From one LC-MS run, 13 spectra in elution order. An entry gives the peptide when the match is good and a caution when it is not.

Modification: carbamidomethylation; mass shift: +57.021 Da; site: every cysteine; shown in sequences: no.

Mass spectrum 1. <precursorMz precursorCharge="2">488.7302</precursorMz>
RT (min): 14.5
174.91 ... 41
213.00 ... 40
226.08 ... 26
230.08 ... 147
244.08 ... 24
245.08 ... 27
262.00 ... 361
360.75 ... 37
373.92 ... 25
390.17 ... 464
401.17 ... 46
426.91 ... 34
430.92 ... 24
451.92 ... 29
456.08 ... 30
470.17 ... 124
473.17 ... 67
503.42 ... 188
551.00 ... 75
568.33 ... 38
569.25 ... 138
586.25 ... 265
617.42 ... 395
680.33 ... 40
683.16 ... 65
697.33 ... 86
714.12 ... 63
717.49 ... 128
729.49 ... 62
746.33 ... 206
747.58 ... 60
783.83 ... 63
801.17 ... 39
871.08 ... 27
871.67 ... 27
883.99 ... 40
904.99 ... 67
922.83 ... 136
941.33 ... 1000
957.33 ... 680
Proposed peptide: DNENLQSR isolated at M+1
Probability: 0.99
Next best: none close
Intensity explained: 49%
Ion assignments: y1 +R = 174.91, y2 +S = 262.00, y3 +Q = 390.17, y4 +L = 503.42, y5 +N = 617.42, y6 +E = 746.33, y6^2 = 373.92, y7^2 +N = 430.92, b2 +DN = 230.08, b4 +EN = 473.17, b5 +L = 586.25, b6 +Q = 714.12, b7 +S = 801.17, y2-H2O = 244.08, y2-NH3 = 245.08, b2-NH3 = 213.00, b4-NH3 = 456.08, b5-H2O = 568.33, b5-NH3 = 569.25, b6-NH3 = 697.33

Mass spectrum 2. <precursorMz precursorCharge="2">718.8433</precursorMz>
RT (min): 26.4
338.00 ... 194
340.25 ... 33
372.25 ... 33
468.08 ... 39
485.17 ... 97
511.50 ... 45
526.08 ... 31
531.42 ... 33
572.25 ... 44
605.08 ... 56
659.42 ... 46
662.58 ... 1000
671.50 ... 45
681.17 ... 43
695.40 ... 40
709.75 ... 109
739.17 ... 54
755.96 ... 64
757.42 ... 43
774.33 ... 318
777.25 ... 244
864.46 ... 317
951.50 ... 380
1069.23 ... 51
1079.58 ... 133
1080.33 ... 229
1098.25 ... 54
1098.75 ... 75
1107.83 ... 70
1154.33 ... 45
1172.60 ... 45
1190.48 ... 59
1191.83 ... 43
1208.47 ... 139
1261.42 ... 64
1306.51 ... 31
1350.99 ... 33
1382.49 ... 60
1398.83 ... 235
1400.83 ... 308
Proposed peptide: LNEQSSDPNLYR isolated at M+1
Probability: 0.99
Next best: none close
Intensity explained: 70%
Ion assignments: y2 +YR = 338.00, y5 +PNL = 662.58, y6 +D = 777.25, y7 +S = 864.46, y8 +S = 951.50, y9 +Q = 1079.58, y10 +E = 1208.47, y10^2 = 605.08, b4 = 485.17, b5 +S = 572.25, b6 +S = 659.42, b7 +D = 774.33, b10 +PNL = 1098.75, b11 +Y = 1261.42, y10-H2O = 1190.48, b3-NH3 = 340.25, b4-NH3 = 468.08, b7-NH3 = 757.42, b10-H2O = 1080.33

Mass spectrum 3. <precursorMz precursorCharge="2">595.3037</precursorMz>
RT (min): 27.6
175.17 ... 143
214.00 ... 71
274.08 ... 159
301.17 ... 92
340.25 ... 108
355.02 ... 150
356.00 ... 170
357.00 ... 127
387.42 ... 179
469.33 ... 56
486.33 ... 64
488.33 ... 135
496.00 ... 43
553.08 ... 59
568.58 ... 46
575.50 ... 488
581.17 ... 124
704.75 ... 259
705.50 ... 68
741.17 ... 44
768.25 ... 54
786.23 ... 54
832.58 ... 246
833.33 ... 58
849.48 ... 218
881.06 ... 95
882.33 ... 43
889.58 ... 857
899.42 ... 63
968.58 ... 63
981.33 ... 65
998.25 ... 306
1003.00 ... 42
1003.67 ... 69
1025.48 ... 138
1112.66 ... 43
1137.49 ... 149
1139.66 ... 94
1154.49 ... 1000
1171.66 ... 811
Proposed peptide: WNGQESTLVR
Probability: 0.99
Next best: none close
Intensity explained: 42% | Protein: Fatty acid-binding protein (Cadr_000013537, A0A5N4DBU0) | Location: 132-141
Ion assignments: y1 +R = 175.17, y2 +V = 274.08, y3 +L = 387.42, y4 +T = 488.33, y5 +S = 575.50, y6 +E = 704.75, y7 +Q = 832.58, y8 +G = 889.58, y9 +N = 1003.67, b2 +WN = 301.17, b4 +GQ = 486.33, b3-H2O = 340.25, b4-NH3 = 469.33, b7-NH3 = 786.23, b8-NH3 = 899.42

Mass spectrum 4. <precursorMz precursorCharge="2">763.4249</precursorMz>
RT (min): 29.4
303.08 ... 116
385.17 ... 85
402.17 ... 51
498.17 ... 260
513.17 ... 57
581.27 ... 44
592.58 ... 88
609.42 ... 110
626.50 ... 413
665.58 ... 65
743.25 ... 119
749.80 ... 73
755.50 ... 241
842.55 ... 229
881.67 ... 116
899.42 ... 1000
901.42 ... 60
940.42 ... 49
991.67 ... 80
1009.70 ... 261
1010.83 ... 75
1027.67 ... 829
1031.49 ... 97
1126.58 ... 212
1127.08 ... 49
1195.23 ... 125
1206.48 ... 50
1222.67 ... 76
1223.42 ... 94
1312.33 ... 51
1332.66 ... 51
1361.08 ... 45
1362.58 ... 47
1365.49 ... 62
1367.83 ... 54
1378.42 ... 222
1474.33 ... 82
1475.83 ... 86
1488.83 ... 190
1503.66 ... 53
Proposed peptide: VLDAVQGSPAANVGVK isolated at M+1
Probability: 0.99
Next best: none close
Intensity explained: 68% | Protein: Transthyretin (Cadr_000028486, A0A5N4CHF9) | Location: 34-49
Ion assignments: y3 +GVK = 303.08, y4 +V = 402.17, y8 = 755.50, y9 +S = 842.55, y10 +G = 899.42, y11 +Q = 1027.67, y12 +V = 1126.58, b5 = 498.17, b6 +Q = 626.50, b11 = 1009.70, b13 +NV = 1222.67, y4-NH3 = 385.17, b6-NH3 = 609.42, b7-H2O = 665.58, b11-H2O = 991.67, b11 isotope = 1010.83

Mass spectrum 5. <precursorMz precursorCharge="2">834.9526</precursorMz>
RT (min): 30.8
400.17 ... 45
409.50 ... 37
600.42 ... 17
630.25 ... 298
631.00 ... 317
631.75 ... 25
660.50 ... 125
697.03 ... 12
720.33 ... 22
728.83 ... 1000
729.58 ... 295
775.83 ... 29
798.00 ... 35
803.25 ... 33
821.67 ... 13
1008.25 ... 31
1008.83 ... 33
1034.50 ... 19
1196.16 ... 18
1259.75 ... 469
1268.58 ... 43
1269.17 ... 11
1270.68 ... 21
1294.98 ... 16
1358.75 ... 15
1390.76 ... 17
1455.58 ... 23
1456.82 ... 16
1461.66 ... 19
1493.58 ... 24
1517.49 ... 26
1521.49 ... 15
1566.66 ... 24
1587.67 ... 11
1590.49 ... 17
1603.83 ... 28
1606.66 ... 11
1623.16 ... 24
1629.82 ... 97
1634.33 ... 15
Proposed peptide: VLPVPQQM(ox)VPYPQR isolated at M+1
Probability: 0.99
Next best: none close
Intensity explained: 62%
Ion assignments: y3 +PQR = 400.17, y5 +PY = 660.50, y10 = 1259.75, y10^2 = 630.25, y12 +PV = 1455.58, y12^2 = 728.83, b9 = 1008.25, b11 +PY = 1268.58, b13 +PQ = 1493.58

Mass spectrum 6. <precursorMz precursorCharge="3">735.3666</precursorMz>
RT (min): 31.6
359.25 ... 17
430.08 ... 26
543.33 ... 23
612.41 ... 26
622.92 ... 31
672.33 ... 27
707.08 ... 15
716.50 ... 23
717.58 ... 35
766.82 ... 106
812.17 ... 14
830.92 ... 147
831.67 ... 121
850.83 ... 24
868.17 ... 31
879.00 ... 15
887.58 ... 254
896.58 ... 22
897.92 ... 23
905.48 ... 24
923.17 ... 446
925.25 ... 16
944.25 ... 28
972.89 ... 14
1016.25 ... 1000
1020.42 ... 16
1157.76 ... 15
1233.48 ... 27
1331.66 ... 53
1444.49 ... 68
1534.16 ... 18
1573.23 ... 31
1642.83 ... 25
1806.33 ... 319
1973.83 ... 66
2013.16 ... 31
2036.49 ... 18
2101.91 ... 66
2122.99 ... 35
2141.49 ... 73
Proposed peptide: TAGEALESISSSEESITHINK isolated at M+1
Probability: 0.99
Next best: none close
Intensity explained: 69%
Ion assignments: y5 = 612.41, y12 = 1331.66, y13 +I = 1444.49, y14^2 +S = 766.82, y15^2 +E = 830.92, y16^2 +L = 887.58, y17^2 +A = 923.17, y18 +E = 1973.83, y19^2 +G = 1016.25, y20 +A = 2101.91, b5 = 430.08, b6 +L = 543.33, b7 +E = 672.33, y15-H2O = 1642.83

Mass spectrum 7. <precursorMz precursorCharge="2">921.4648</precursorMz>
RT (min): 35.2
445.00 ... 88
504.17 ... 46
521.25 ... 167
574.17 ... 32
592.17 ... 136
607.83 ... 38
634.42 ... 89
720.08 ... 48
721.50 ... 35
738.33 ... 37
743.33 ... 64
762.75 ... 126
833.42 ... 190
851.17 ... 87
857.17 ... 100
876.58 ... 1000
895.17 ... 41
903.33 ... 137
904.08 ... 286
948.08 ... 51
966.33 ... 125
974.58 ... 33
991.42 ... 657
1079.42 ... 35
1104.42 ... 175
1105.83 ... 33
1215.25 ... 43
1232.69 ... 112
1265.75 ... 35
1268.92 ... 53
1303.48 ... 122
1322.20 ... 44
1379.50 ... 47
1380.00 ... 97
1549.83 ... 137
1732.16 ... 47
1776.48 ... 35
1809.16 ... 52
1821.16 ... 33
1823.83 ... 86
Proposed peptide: EYGLFQIN(deam)NKIWCR
Probability: 0.85
Next best: none close
Intensity explained: 69%
Ion assignments: y3 +WCR = 521.25, y4 +I = 634.42, y6 +NK = 876.58, y7 +N(deam) = 991.42, y8 +I = 1104.42, y9 +Q = 1232.69, y10 +F = 1380.00, y12 +GL = 1549.83, y13^2 +Y = 857.17, b6 = 738.33, b7 +I = 851.17, b8 +N(deam) = 966.33, y3-NH3 = 504.17, y7-NH3 = 974.58, b4-H2O = 445.00, b5-H2O = 592.17, b6-NH3 = 721.50, b7-H2O = 833.42

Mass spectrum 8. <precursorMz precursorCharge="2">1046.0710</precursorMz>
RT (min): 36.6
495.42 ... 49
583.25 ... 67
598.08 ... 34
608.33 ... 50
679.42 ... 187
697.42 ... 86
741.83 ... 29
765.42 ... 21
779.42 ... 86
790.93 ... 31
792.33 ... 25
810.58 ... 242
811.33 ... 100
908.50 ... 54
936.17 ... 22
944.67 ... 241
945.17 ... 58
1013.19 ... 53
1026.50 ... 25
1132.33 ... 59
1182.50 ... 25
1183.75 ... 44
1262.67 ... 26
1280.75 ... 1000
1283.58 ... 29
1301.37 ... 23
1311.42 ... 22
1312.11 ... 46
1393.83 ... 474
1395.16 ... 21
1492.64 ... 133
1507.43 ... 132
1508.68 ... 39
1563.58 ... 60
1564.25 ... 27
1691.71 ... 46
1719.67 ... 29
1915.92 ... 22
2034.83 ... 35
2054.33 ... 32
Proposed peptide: AMPVQAVLPFQEPVPDPVR isolated at M+1
Probability: 0.90
Next best: none close
Intensity explained: 75%
Ion assignments: y5 = 583.25, y7 +PV = 779.42, y8 +E = 908.50, y10 +FQ = 1183.75, y11 +P = 1280.75, y12 +L = 1393.83, y13 +V = 1492.64, y17^2 = 944.67, b6 = 598.08, b7 +V = 697.42, b8 +L = 810.58, b11 +PFQ = 1182.50, b16 = 1719.67, b18 +PV = 1915.92, y11-H2O = 1262.67, b7-H2O = 679.42, b8-H2O = 792.33, a10 = 1026.50, a12 = 1283.58

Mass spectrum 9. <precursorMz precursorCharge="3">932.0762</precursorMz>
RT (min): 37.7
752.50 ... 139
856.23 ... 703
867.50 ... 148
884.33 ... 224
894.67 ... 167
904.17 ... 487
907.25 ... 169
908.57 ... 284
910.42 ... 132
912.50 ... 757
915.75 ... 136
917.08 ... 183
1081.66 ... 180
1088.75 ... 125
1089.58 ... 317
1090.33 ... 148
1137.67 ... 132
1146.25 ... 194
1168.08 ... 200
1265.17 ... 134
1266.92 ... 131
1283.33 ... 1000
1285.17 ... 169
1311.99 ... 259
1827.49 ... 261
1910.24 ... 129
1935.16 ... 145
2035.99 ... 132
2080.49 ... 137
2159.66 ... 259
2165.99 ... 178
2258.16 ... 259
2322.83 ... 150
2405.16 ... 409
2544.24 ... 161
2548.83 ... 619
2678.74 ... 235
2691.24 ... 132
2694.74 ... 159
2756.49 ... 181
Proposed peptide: NICDISCDKFLDDDLTDDKMCAK isolated at M+2
Probability: 0.90
Next best: none close
Intensity explained: 32%
Ion assignments: y6 = 752.50, y7 +D = 867.50, y9 +LT = 1081.66, y20 = 2405.16, y21^2 +C = 1283.33, b15^2 = 912.50, b15-H2O^2 = 904.17, b9-H2O or y18^2 = 1088.75

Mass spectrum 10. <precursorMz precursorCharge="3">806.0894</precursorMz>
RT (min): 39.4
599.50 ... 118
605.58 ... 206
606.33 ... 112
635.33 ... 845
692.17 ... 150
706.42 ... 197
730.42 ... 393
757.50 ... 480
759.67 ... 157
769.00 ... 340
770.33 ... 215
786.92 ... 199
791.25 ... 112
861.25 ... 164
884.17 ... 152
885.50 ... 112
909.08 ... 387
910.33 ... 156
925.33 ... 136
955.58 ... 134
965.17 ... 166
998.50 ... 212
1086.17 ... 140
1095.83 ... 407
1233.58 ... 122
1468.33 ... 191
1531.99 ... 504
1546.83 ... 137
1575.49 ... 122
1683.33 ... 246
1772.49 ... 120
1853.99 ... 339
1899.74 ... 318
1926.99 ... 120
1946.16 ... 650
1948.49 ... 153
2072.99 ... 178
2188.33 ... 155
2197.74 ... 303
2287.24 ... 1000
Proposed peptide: ILDKEGIDYWLAHKPLCSEK isolated at M+1
Probability: 0.80
Next best: none close
Ion assignments: y7 = 861.25, y8 +H = 998.50, y12 = 1531.99, y15^2 +GID = 909.08, y16 +E = 1946.16, y17^3 +K = 692.17, y18^3 +D = 730.42, b5 = 599.50, b10 = 1233.58, y18-H2O^2 = 1086.17, b13-H2O^2 = 769.00, b19^3 or y12-H2O^2 = 757.50

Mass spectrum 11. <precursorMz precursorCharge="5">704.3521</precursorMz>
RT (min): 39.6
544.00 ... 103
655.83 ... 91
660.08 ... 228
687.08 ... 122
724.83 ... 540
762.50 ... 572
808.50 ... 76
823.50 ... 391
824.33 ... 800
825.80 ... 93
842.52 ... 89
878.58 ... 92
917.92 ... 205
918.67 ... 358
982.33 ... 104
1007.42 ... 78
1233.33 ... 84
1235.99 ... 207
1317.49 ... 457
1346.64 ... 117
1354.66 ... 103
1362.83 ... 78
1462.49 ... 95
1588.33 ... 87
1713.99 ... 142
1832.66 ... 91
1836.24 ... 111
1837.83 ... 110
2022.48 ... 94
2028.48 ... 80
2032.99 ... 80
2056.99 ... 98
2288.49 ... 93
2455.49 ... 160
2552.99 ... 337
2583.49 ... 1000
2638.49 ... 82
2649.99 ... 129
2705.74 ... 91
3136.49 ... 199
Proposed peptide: ILDKEGIDYWLAHKPLCSEKLEQWQCEK isolated at M+1
Probability: 0.85
Next best: none close
Intensity explained: 41%
Ion assignments: y7 = 1007.42, y14^2 = 917.92, y15^2 +K = 982.33, y17^3 +AH = 724.83, y18^3 +L = 762.50, y19^2 +W = 1235.99, y19^3 = 824.33, y20^2 +Y = 1317.49, y25^2 = 1588.33, b10 = 1233.33, b11 +L = 1346.64, y20^3 or y6 = 878.58

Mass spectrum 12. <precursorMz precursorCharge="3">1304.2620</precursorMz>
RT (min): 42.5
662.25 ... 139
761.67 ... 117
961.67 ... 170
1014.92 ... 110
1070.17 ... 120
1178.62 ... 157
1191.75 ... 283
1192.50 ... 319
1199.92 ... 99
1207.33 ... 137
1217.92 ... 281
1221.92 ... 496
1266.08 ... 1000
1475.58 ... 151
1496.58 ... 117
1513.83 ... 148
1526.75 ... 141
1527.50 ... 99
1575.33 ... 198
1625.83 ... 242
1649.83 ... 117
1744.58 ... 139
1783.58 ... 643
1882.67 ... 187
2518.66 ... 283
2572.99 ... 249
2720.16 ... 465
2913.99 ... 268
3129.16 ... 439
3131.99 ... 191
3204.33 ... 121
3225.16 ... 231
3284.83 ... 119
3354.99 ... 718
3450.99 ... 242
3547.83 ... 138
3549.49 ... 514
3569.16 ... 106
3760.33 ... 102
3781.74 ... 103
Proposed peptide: DMNGHGGITLAEWICIIFHMSGYDTETVVSNN(deam)GNR isolated at M+1
Probability: 0.65
Next best: DMNGHGGITLAEWICIIFHMSGYDTETVVSNNGN(deam)R isolated at M+1 - 0.15; DMNGHGGITLAEWICIIFHMSGYDTETVVSN(deam)NGNR isolated at M+1 - 0.10
Ion assignments, taking the likeliest candidate: y6 = 662.25, y9 +TVV = 961.67, y11 +TE = 1191.75, y14 +GYD = 1526.75, y16 +MS = 1744.58, y25 = 2913.99, y26^2 +L = 1513.83, y29^2 +GIT = 1649.83, y32 +GHG = 3549.49, y33^3 +N = 1221.92, y34^3 +M = 1266.08, b21^2 = 1192.50, b26^2 = 1475.58, b28^2 +TV = 1575.33, b12-H2O = 1178.62, y18^2 or b18^2 = 1014.92

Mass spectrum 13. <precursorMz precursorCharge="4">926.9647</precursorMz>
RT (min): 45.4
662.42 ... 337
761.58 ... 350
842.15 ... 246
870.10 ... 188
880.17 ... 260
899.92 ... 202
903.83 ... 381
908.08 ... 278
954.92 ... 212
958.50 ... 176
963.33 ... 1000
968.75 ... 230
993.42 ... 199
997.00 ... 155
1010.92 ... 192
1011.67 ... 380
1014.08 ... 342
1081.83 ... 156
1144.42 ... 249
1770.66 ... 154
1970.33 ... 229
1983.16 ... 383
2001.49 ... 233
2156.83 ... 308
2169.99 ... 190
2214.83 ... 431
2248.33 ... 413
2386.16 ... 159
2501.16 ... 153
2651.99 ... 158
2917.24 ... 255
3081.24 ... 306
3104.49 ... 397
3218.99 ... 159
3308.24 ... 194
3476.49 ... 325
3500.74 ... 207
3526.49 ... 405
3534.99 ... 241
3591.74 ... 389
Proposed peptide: unidentified

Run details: Species sampled: Camelus dromedarius. Whole camel milk powders were made by spray drying at several inlet temperatures and by freeze drying, and their protein properties were compared. These runs are in-gel trypsin digests of 1D SDS-PAGE bands of the soluble protein fraction of freeze-dried camel milk, used to identify the proteins in each band. Sample details: material: milk powder; treatment: freeze drying; extract: soluble protein fraction, in-gel trypsin digest. Cleaved with trypsin. The mass spectrometer was LTQ Orbitrap XL. Fragment masses are of low resolution, good to about 0.5 m/z.